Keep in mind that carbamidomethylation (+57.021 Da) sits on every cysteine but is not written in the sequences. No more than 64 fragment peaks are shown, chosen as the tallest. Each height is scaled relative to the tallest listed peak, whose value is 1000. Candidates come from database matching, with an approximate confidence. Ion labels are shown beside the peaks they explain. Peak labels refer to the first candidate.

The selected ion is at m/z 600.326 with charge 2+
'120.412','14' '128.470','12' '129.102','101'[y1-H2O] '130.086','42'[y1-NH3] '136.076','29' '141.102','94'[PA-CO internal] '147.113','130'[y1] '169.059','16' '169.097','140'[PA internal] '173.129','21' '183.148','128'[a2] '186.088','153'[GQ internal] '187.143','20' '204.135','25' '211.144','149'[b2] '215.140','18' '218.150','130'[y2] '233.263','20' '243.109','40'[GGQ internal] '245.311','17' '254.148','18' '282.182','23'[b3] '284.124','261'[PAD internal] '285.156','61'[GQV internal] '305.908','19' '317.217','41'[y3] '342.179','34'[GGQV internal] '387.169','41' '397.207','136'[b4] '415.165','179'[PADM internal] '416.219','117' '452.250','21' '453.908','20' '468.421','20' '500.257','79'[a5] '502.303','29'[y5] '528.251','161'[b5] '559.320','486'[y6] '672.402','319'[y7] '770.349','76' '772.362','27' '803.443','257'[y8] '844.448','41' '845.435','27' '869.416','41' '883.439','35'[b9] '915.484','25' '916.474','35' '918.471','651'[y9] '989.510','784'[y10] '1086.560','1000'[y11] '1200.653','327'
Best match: LPADMIGGQVAK (very strong)
Modified residues: none | Molecular formula: C52H90N14O16S | Calculated mass: 1198.6380 Da | Matched intensity: 84% | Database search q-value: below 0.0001 | Order not shown by the fragments: G8-Q9

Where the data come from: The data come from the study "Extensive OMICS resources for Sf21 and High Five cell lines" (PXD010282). Species listed for the study: Spodoptera frugiperda and Trichoplusia ni. Sample details: strain: High Five; material: cells; extract: tryptic peptides, high pH reversed-phase prefractionated; method: MaxQuant Andromeda peak list, HCD FTMS. The protease used was trypsin. Where isotope peaks gave a fragment's charge, it was converted to its singly charged m/z.